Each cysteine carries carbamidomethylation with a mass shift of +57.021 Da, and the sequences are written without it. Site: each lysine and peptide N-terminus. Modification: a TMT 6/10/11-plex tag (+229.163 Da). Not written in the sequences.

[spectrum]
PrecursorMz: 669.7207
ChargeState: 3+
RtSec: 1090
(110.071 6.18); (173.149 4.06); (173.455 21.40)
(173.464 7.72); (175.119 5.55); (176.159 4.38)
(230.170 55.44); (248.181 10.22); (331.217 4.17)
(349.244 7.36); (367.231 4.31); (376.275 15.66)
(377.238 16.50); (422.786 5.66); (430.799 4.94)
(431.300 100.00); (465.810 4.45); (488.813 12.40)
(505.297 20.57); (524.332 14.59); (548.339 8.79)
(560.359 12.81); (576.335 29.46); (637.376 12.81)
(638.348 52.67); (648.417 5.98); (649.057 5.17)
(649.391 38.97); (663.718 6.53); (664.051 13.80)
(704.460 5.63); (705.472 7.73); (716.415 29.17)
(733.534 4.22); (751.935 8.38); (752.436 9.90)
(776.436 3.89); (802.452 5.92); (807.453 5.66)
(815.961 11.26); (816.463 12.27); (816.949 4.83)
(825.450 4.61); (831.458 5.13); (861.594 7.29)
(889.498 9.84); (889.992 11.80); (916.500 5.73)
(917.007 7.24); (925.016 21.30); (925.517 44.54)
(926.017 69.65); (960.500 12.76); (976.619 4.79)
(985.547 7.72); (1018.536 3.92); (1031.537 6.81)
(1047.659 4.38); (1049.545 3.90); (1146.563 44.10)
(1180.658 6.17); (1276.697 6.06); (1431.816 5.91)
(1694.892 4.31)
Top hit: FQAPSAEAN[Deamidated]QKK, 99%
Modifications: deamidation on N9 | Chemical formula: C81[13C]12H150N19[15N]3O26 | Bonds covered: 9 of 11 | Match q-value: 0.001 | Protein: Actin-related protein T2 (ACTRT2, Q8TDY3) | Measured neutral mass: 2006.140 Da | Order not shown by the fragments: P4-A6
Assigned peaks:
  431.300 y3 2+
  230.170 tag ion
  1146.563 b9
  576.335 b3
  716.415 y9 2+
  505.297 b2
  377.238 b1
  376.275 y1
  524.332 y5 2+
  664.051 p-NH3 3+
  960.500 b7
  488.813 y4 2+
  816.463 y11 2+ isotope
  815.961 y11 2+
  752.436 y10 2+ isotope
  548.339 a3
  751.935 y10 2+
  349.244 a1
  861.594 y3
  1031.537 b8
  663.718 p-H2O 3+
  1431.816 y9
  422.786 y3-NH3 2+
  831.458 b6
  976.619 y4
  1047.659 y5
  733.534 y2

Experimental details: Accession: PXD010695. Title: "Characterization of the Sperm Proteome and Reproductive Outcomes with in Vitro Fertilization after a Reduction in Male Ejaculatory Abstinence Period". Species: Homo sapiens. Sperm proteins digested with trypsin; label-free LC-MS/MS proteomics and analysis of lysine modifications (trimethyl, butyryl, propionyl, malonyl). Recorded for this sample: material: sperm from semen; clinical group: normal. The proteins underwent trypsin digestion. The measurements used Orbitrap Fusion as the mass spectrometer and HCD for fragmentation.